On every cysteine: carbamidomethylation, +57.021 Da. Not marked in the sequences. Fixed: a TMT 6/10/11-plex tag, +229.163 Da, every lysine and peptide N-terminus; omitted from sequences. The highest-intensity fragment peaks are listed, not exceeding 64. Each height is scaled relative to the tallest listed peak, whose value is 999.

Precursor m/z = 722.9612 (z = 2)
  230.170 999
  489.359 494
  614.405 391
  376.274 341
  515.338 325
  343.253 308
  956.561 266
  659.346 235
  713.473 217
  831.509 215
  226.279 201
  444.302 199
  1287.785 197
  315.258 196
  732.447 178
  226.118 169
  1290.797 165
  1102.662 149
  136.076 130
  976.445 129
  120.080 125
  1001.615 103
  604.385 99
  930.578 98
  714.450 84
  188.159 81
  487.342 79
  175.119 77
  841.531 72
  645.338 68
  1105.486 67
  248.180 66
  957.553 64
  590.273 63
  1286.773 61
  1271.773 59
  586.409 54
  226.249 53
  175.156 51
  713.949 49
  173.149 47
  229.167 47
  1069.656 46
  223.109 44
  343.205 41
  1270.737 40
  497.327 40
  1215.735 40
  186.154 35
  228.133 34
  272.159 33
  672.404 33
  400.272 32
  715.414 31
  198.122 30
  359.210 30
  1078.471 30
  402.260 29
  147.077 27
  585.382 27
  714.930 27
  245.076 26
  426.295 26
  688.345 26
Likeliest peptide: LTAVVQDLK
Conf.: 0.99
Runners-up: n/a
Calculated monoisotopic mass: 1443.9067 Da
Mass error: +0.8 ppm
Matched intensity: 65%
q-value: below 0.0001
Protein match: Protein bicaudal D homolog 1 (BICD1, Q96G01)
Protein's organism: Homo sapiens
Observed mass: 1443.908 Da
Annotation:
* 228.133 = internal-VQ
* 230.170 = whole tag
* 272.159 = internal-TAV
* 315.258 = a1
* 343.253 = b1
* 376.274 = y1
* 444.302 = b2
* 487.342 = a3
* 489.359 = y2
* 497.327 = b3-18
* 515.338 = b3
* 586.409 = a4
* 604.385 = y3
* 614.405 = b4
* 713.473 = b5
* 713.949 = parent-18(2+)
* 714.450 = parent-17(2+)
* 715.414 = y4-17
* 732.447 = y4
* 831.509 = y5
* 841.531 = b6
* 930.578 = y6
* 956.561 = b7
* 1001.615 = y7
* 1102.662 = y8

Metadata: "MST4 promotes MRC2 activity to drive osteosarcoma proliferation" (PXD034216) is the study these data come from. Sample species: Homo sapiens. The sample: strain: SaOS-2; material: osteosarcoma cells; tmt mix: MST4 overexpression and empty vector control, three replicates each. For digestion, trypsin was used. Acquired on Orbitrap Fusion with HCD.